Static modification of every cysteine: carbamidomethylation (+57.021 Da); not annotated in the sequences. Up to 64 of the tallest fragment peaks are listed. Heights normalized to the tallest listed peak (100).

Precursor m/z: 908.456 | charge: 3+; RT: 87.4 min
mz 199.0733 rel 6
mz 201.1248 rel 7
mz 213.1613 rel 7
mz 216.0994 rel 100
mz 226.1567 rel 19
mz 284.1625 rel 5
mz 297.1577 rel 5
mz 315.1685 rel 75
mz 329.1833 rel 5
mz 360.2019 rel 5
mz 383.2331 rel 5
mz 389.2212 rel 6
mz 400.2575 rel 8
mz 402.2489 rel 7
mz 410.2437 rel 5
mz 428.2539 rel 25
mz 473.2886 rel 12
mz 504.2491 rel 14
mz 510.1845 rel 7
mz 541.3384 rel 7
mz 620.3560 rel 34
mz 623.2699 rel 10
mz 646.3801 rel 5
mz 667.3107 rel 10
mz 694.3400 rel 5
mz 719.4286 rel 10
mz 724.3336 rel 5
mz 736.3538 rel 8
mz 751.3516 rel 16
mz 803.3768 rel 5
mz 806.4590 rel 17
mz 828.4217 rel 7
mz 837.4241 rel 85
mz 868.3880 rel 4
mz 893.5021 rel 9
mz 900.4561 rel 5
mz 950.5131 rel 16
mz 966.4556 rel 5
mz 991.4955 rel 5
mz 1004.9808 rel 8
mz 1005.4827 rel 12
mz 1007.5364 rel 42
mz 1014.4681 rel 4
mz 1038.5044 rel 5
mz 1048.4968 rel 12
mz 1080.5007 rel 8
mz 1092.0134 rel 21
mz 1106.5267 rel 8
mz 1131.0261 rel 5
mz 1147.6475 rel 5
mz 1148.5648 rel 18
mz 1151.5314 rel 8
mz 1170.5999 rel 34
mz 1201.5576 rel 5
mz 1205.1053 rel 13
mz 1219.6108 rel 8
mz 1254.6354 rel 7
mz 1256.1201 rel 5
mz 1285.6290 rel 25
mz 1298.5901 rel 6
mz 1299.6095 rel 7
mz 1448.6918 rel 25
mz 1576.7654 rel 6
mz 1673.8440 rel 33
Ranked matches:
1. SQVILSSGYDPKYDYGGSSVFAQVR	high
Formula: C122H183N31O40; Calculated monoisotopic mass: 2722.3239 Da; Explained intensity: 80%; Precursor neutral mass: 2722.346 Da
Matched peaks:
199.0733	b2-NH3
201.1248	int(LS)
213.1613	int(VI)
216.0994	b2
226.1567	int(PK)
297.1577	b3-H2O
315.1685	b3
389.2212	int(PKY)
400.2575	a4
402.2489	y3
410.2437	b4-H2O
428.2539	b4
473.2886	y4
504.2491	int(YDPK)
541.3384	b5
620.3560	y5
667.3107	int(PKYDY)
719.4286	y6
724.3336	int(PKYDYG)
806.4590	y7
828.4217	y15-H2O(2+)
837.4241	y15(2+)
950.5131	y9
1004.9808	y18(2+)
1005.4827	y18(2+) 13C
1007.5364	y10
1048.4968	y19(2+)
1092.0134	y20(2+)
1148.5648	y21(2+)
1170.5999	y11
1205.1053	y22(2+)
1254.6354	y23(2+)
1285.6290	y12
1448.6918	y13
1673.8440	y15

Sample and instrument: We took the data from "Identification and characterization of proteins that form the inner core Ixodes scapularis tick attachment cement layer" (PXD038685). The study covers Ixodes scapularis and Oryctolagus cuniculus. Laser-captured cement from skin cryosections extracted in urea buffer, reduced (TCEP), alkylated (iodoacetamide), trypsin-digested in solution; nanoflow reversed-phase C18 LC-MS/MS on Easy NanoLC II with Q Exactive, searched against tick and rabbit proteins. Conditions of this sample: extract: urea protein extract, trypsin digest. The proteins underwent trypsin digestion. Mass spectrometer used: Q Exactive HF.